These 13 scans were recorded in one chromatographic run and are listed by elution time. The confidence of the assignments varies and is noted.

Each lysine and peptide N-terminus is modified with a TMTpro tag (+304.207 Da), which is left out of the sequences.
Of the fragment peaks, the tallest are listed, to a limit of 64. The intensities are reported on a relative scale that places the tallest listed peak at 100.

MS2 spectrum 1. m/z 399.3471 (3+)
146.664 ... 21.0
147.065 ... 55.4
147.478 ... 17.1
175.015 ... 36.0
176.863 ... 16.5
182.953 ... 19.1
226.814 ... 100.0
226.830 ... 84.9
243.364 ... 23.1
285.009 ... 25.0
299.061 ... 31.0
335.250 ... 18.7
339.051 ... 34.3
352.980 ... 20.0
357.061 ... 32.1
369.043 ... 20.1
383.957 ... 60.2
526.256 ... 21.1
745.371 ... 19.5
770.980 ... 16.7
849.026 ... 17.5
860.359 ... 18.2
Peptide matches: no confident match

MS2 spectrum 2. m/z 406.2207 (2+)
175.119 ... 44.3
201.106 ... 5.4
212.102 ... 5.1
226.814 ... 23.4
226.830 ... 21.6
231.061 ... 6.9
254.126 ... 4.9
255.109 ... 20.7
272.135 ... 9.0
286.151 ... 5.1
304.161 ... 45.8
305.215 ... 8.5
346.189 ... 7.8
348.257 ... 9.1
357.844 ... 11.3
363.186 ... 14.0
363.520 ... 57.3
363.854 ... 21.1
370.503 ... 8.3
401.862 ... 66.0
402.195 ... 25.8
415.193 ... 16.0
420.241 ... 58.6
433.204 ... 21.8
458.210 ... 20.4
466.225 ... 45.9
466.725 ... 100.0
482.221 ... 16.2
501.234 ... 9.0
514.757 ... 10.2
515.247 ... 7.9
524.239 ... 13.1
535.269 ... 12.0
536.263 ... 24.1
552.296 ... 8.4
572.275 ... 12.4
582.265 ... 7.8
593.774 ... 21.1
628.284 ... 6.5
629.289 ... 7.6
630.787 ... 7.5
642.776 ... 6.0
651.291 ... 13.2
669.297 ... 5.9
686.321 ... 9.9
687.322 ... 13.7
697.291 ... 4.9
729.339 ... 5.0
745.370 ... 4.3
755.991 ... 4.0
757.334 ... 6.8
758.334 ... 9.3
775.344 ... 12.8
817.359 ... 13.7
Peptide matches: no reliable match

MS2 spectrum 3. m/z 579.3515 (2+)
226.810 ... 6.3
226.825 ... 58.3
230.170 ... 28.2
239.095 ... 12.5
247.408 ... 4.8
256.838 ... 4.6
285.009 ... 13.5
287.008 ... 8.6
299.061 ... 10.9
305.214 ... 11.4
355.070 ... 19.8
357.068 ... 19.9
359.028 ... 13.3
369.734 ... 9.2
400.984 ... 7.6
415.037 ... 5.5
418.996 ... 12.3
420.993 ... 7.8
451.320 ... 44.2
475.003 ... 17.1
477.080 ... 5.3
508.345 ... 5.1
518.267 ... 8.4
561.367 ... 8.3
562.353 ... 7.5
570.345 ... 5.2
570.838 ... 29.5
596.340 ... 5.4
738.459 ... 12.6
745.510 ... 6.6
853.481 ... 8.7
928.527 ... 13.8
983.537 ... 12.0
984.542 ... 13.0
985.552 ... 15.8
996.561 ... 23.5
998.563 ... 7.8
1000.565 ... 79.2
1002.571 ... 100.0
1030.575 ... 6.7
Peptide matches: not identified

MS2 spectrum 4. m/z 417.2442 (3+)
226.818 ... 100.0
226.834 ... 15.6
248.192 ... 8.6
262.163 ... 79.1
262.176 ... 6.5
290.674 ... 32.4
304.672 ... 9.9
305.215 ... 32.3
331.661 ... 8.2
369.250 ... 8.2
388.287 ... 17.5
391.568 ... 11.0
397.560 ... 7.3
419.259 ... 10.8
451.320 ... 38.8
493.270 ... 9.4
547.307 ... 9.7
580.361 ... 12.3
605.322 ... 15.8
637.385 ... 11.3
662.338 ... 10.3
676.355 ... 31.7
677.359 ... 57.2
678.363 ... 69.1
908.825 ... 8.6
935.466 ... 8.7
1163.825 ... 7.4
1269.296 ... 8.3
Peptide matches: no peptide assigned

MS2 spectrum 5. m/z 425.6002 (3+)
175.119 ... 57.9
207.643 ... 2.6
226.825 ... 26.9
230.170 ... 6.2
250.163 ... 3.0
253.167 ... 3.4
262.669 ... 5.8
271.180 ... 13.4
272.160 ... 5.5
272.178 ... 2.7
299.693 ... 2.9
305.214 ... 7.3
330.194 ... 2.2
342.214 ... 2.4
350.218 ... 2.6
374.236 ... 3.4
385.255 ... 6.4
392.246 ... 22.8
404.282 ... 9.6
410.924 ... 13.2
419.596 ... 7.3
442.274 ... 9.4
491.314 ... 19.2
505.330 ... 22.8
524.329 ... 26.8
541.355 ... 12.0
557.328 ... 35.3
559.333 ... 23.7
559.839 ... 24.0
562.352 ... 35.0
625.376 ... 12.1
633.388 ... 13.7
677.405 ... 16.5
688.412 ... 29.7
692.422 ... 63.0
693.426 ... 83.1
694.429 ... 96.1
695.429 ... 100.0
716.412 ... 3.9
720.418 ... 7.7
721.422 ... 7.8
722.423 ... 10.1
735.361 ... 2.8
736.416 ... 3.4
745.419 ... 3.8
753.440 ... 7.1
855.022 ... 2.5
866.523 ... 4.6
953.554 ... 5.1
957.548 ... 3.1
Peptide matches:
1) SLQTPLRR | good
Ion assignments:
y1 175.119
y4-NH3^2 262.669
y4^2 271.180
cleaved tag 305.214
b1 392.246
p-H2O^3 419.596
y7^2 442.274
b2 505.330
y4-NH3 524.329
y4 541.355
y5-NH3 625.376
b3 633.388
y6-NH3 753.440
y7-NH3 866.523

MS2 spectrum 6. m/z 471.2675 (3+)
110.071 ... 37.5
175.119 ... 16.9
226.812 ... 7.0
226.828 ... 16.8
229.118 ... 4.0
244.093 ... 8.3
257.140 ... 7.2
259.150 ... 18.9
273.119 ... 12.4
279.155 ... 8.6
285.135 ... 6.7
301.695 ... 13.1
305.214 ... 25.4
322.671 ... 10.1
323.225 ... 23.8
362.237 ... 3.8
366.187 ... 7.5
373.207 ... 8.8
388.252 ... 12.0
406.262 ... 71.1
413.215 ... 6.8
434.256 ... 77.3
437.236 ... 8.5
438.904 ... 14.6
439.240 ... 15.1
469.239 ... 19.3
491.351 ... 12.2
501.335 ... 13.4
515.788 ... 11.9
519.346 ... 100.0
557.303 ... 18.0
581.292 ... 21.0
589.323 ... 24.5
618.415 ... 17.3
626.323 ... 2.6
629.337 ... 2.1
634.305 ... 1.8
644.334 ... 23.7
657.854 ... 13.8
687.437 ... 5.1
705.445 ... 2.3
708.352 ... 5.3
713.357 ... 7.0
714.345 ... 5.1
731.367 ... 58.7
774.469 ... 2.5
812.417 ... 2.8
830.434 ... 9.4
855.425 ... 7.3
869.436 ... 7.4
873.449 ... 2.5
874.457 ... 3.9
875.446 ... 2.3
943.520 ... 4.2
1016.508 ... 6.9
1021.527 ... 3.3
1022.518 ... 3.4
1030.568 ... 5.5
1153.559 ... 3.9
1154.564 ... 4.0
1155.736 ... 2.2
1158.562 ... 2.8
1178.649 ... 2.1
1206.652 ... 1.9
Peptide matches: no confident match

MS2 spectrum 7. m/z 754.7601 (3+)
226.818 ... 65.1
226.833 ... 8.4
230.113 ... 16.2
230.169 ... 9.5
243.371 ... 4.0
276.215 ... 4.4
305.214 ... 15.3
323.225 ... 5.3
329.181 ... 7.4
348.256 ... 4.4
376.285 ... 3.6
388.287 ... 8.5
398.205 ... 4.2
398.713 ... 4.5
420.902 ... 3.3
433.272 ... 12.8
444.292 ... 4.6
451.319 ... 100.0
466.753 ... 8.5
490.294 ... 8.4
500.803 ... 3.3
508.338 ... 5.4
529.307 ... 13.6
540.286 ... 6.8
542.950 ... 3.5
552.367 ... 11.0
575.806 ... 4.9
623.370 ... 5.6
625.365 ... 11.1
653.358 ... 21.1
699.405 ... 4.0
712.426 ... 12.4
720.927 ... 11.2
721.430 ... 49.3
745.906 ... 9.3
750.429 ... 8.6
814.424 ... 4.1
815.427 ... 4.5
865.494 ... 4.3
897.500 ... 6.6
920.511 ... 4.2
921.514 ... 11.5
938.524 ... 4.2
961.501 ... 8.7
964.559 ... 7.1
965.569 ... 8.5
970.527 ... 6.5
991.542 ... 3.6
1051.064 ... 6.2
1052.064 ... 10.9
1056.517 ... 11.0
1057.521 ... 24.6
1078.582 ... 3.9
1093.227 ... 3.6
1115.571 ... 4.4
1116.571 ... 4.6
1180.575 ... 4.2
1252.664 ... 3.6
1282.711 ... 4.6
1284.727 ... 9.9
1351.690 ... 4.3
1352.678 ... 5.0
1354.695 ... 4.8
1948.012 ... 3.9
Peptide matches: unassigned

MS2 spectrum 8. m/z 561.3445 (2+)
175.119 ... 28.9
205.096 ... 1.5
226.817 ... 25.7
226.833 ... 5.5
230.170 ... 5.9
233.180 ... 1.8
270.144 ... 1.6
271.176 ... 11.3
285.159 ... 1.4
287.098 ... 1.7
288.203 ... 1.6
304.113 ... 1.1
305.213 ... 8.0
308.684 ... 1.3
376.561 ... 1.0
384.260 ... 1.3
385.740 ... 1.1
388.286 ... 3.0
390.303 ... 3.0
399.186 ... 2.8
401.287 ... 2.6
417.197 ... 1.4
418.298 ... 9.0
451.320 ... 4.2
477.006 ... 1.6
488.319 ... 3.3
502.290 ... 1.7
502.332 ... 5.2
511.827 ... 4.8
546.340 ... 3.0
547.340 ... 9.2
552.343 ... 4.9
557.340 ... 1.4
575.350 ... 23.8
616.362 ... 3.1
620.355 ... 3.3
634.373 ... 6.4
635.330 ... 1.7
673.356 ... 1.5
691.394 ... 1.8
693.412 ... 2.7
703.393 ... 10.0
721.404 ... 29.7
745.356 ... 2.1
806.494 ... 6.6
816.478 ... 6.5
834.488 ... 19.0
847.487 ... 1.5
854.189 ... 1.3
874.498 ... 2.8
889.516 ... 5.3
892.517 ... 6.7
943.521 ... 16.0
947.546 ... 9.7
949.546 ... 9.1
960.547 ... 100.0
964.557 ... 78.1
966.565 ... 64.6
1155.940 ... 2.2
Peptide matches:
1) IESSILR | good
Ion assignments:
y1 175.119
y2-NH3 271.176
y2 288.203
int ESS 304.113
cleaved tag 305.213
y3-NH3 384.260
a1 390.303
y3 401.287
int ESSI 417.197
b1 418.298
y4 488.319
b2 547.340
p-H2O^2 552.343
y5-H2O 557.340
y5 575.350
b3-H2O 616.362
b3 634.373
a4 693.412
b4-H2O 703.393
b4 721.404
a5 806.494
b5-H2O 816.478
b5 834.488

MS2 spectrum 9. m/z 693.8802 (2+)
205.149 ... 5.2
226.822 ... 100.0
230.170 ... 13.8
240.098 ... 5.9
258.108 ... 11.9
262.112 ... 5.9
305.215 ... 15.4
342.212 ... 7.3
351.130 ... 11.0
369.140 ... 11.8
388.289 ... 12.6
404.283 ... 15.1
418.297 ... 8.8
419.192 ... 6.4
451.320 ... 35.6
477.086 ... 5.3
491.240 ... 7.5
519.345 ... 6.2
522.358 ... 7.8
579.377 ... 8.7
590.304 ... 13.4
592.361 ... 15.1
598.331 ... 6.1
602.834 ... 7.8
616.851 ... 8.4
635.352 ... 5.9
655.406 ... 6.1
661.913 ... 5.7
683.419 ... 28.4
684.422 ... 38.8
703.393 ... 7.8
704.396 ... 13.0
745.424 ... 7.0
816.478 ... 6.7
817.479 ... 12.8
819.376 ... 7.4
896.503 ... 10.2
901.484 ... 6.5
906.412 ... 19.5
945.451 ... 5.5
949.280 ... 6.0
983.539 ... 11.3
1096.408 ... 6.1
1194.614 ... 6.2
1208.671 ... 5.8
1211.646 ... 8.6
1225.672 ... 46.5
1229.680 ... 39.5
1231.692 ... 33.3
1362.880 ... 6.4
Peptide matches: unidentified

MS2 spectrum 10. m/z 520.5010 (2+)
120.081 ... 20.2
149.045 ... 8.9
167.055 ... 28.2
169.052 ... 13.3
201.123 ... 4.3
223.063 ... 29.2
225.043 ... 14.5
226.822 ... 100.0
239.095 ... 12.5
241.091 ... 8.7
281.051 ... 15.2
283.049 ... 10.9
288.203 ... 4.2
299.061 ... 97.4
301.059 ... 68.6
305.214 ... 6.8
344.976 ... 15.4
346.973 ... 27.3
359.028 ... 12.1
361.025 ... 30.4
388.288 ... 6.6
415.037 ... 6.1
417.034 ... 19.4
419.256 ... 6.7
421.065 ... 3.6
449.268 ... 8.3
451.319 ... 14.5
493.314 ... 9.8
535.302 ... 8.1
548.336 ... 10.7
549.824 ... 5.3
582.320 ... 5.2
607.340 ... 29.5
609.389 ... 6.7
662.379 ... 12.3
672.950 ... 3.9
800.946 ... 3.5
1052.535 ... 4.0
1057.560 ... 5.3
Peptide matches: no reliable match

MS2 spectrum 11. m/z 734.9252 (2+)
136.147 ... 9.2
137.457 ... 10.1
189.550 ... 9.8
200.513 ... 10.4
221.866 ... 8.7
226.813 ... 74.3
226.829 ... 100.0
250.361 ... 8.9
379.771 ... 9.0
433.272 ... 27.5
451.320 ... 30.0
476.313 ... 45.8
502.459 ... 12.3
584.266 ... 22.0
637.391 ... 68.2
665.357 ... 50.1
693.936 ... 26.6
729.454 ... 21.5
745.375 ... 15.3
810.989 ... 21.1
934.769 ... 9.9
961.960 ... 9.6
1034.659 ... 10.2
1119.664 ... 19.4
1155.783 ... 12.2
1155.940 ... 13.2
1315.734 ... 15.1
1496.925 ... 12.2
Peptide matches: unidentified

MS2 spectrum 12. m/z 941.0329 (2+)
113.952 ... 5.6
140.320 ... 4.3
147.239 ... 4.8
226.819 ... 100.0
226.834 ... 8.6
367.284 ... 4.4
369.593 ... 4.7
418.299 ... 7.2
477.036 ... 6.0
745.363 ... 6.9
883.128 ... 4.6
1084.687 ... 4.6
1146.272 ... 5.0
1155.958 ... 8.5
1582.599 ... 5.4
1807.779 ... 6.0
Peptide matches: unidentified

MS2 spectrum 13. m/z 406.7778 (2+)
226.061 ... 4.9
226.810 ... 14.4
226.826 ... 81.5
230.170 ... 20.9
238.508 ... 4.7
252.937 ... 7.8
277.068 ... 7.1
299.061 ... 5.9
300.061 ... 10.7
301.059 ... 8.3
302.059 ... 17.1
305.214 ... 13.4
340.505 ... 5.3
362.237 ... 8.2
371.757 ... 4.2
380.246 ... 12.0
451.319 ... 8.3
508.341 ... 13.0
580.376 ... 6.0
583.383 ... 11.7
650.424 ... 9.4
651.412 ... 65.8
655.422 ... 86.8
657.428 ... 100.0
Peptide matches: none found

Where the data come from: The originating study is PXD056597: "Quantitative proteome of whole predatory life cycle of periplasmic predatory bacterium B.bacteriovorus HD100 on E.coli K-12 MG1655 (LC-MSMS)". The sample derives from Bdellovibrio bacteriovorus HD100. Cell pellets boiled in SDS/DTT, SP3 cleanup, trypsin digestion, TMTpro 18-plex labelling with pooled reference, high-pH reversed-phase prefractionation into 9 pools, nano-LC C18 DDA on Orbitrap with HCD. Conditions of this sample: strain: HD100 and K-12 MG1655; material: cell pellet; genotype: wild type; medium: Ca/HEPES buffer. Proteolysis was carried out with trypsin. Instrument for these spectra: Orbitrap Fusion Lumos.